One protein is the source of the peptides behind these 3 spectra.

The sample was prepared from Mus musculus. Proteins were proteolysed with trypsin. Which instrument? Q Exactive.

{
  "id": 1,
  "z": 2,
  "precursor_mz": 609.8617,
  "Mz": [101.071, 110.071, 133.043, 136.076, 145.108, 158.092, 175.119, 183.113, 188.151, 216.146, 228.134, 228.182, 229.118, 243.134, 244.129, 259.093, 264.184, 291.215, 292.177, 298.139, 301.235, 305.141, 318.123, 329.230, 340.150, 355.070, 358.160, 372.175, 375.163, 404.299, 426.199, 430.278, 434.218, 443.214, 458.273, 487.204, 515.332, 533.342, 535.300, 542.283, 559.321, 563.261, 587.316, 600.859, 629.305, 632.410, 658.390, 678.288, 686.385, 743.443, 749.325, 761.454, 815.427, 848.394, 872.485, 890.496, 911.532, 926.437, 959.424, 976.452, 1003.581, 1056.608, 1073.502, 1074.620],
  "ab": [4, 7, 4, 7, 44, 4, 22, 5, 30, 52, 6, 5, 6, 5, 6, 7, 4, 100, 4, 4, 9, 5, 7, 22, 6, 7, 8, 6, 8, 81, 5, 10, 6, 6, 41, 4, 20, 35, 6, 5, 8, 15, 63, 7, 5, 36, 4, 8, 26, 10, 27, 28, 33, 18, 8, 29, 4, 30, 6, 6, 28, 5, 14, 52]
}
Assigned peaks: tag ion at 145.108 | a1 at 188.151 | b1 at 216.146 | internal EV at 229.118 | internal LE at 243.134 | internal EE at 259.093 | y1 at 291.215 | a2 at 301.235 | b2 at 329.230 | internal EEV-H2O at 340.150 | internal EEV at 358.160 | internal LEE at 372.175 | y2 at 404.299 | a3 at 430.278 | b3 at 458.273 | internal EEVE at 487.204 | y3-H2O at 515.332 | y3 at 533.342 | a4 at 559.321 | b4 at 587.316 | p-H2O++ at 600.859 | y4 at 632.410 | a5 at 658.390 | b5 at 686.385 | y5-H2O at 743.443 | y5 at 761.454 | b6 at 815.427 | y6-H2O at 872.485 | y6 at 890.496 | y7 at 1003.581
Best match: [+144.1021]-ALEEVEIK[+144.1021]
Confidence: very strong

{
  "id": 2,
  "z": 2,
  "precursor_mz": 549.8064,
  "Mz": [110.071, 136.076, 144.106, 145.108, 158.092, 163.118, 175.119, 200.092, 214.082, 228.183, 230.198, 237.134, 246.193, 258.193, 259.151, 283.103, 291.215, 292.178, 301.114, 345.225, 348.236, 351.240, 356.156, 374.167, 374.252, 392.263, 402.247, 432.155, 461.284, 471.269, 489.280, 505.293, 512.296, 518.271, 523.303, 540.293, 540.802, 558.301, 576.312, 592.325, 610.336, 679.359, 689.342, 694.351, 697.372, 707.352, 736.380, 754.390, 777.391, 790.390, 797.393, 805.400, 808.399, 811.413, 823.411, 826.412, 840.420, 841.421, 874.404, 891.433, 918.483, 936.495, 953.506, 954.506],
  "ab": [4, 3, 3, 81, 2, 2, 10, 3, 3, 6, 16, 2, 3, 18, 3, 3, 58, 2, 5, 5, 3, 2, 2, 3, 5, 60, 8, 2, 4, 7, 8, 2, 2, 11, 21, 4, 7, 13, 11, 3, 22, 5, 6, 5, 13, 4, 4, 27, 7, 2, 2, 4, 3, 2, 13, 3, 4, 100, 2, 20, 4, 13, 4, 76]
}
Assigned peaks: tag ion at 145.108 | a1 at 230.198 | b1 at 258.193 | y1 at 291.215 | b2 at 345.225 | a3 at 374.252 | y2 at 392.263 | b3 at 402.247 | a4 at 461.284 | b4-H2O at 471.269 | b4 at 489.280 | y3-H2O at 505.293 | y3 at 523.303 | p-H2O++ at 540.802 | b5-H2O at 558.301 | b5 at 576.312 | y4-H2O at 592.325 | y4 at 610.336 | y5-H2O at 679.359 | b6-H2O at 689.342 | y5 at 697.372 | b6 at 707.352 | y6-H2O at 736.380 | y6 at 754.390 | b7-H2O at 790.390 | b7 at 808.399 | y7-H2O at 823.411 | y7 at 841.421
Best match: [+144.1021]-ISGSSMTK[+144.1021]
Confidence: very strong

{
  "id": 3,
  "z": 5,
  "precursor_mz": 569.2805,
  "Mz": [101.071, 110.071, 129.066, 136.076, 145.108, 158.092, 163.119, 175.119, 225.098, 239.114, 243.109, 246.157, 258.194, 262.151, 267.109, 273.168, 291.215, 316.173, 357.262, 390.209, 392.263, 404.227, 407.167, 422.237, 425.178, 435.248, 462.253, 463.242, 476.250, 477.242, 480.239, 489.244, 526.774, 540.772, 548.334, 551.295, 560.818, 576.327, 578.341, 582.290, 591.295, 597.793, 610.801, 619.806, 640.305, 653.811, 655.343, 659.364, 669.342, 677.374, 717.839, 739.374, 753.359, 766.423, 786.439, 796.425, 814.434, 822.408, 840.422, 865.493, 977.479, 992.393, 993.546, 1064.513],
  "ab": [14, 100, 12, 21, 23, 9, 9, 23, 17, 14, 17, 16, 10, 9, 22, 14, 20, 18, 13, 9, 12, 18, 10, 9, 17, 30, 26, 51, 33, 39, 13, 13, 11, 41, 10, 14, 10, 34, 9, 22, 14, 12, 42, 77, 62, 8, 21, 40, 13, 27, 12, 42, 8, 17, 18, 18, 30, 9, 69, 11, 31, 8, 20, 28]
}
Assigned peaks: imm Q at 101.071 | imm H at 110.071 | internal AG at 129.066 | imm Y at 136.076 | tag ion at 145.108 | y1-NH3 at 158.092 | y1 at 175.119 | internal SH at 225.098 | internal TH at 239.114 | internal NQ at 243.109 | y2 at 262.151 | internal HE at 267.109 | b2 at 316.173 | y3 at 390.209 | internal HETG at 425.178 | a3 at 435.248 | b3 at 463.242 | b7++ at 476.250 | y4 at 477.242 | y8-H2O++ at 480.239 | y8++ at 489.244 | b8++ at 540.772 | a4 at 548.334 | b4 at 576.327 | b9-H2O++ at 582.290 | b9++ at 591.295 | b10-H2O++ at 610.801 | b10++ at 619.806 | y5 at 640.305 | y11++ at 653.811 | b5-H2O at 659.364 | b11++ at 669.342 | b5 at 677.374 | y13++ at 717.839 | y6 at 739.374 | y14++ at 753.359 | a6 at 786.439 | b6-H2O at 796.425 | b6 at 814.434 | y7-H2O at 822.408 | y7 at 840.422 | y8 at 977.479 | y9 at 1064.513
Best match: [+144.1021]-GNFLTHHETGVAGANQSHTVYSQSR
Confidence: very strong

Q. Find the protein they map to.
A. Uncharacterized protein C10orf62 homolog (Q80Y39).

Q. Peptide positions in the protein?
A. ISGSSMTK (94-101), ALEEVEIK (164-171), GNFLTHHETGVAGANQSHTVYSQSR (174-198).

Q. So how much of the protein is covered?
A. 13% coverage, from 41 of 304 residues.